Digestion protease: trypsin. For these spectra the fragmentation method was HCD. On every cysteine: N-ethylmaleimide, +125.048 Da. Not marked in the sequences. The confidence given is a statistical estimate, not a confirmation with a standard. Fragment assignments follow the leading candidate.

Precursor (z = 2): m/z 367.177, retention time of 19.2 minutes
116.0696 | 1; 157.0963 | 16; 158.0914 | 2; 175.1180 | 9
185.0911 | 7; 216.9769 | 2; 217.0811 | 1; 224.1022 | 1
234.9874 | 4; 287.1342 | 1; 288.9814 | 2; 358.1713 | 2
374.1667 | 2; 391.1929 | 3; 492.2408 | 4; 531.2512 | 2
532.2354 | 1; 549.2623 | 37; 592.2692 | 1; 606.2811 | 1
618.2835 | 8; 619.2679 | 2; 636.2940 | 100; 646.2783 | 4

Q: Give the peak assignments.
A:
m/z 175.1180: y1 +R
m/z 391.1929: y3 +SE
m/z 492.2408: y4 +T
m/z 549.2623: y5 +G
m/z 636.2940: y6 +S
m/z 185.0911: b2 +PS
m/z 158.0914: y1-NH3
m/z 287.1342: y2-NH3
m/z 374.1667: y3-NH3
m/z 531.2512: y5-H2O
m/z 532.2354: y5-NH3
m/z 618.2835: y6-H2O
m/z 619.2679: y6-NH3
m/z 224.1022: b3-H2O
m/z 157.0963: a2
m/z 358.1713: p-H2O^2
m/z 217.0811: int SE

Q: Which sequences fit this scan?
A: PSGTSER
Match confidence: high, 99%
Runners-up: none

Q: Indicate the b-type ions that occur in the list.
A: b2.